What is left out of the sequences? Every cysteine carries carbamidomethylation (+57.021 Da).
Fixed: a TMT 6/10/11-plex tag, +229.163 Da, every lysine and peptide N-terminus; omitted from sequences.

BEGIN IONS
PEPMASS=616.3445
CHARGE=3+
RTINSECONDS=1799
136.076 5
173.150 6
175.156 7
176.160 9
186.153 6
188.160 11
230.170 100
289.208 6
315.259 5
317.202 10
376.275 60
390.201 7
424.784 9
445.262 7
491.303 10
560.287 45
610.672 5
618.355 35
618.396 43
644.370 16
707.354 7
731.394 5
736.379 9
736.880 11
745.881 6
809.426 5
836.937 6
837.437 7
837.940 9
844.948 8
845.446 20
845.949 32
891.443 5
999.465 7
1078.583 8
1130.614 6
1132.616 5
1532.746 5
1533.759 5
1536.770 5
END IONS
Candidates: {"SQDFYEKDK": "high, 99%"}
Mods: only the fixed ones
Share of listed intensity explained: 54%
Cleavages seen: 7 of 8
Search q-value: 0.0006
From protein: NADH dehydrogenase [ubiquinone] 1 alpha subcomplex assembly factor 2 (Ndufaf2, Q59J78)
Residues whose order the peaks leave open: Y5-E6
Explained peaks:
136.08  Imm-Y
230.17  intact tag
289.21  a1
317.20  b1
376.28  y1
424.78  y3²⁺
445.26  b2
491.30  y2
560.29  b3
610.67  prec-NH3³⁺
644.37  y6²⁺
707.35  b4
736.38  b8²⁺
736.88  b8²⁺ iso1
999.47  b6

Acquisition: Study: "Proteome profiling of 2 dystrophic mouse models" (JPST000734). This sample is of Mus musculus origin. Protease for the digest: trypsin. The spectra come from Q Exactive, and fragmentation was by HCD.